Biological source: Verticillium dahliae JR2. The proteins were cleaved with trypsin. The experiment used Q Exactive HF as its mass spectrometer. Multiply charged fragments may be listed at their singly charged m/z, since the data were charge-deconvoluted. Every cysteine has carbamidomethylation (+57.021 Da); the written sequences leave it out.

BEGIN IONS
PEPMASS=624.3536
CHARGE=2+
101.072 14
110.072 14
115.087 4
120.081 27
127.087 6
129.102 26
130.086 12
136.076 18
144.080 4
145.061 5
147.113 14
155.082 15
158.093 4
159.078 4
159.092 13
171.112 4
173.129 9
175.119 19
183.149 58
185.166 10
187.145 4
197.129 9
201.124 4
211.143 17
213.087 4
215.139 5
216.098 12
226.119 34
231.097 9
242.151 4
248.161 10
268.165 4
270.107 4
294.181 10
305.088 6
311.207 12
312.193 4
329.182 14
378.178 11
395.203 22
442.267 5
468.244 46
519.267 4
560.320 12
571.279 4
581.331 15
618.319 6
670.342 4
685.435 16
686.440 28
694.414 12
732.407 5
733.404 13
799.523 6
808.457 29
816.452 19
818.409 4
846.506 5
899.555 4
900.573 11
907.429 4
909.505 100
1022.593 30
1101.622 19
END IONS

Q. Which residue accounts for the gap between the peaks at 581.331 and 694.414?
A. Observed 113.083, residue mass 113.084, matched to leucine or isoleucine (L/I).

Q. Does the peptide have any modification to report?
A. None to report.

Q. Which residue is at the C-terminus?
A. Lysine, symbol K.

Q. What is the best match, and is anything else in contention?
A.
* AGPLTNLIYGTK (prob. 0.99)

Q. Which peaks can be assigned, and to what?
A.
101.072  a2
127.087  internal GP-28
129.102  y1-18
130.086  y1-17
136.076  imm(Y)
147.113  y1
155.082  internal GP
159.078  internal GT
183.149  internal PL-28
187.145  internal LT-28
197.129  internal LT-18
211.143  internal PL
215.139  internal LT
216.098  internal TN
226.119  b3
248.161  y2
268.165  internal GPL
294.181  internal PLT-18
312.193  internal PLT
329.182  internal LTN
442.267  internal LTNL
468.244  y4
560.320  y10^2
581.331  y5
694.414  y6
808.457  y7
909.505  y8
1022.593  y9
1101.622  y10-18

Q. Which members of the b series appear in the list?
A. b3.

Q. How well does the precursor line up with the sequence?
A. The calculated m/z equals 624.3533; accordingly, the error equals +0.4 ppm.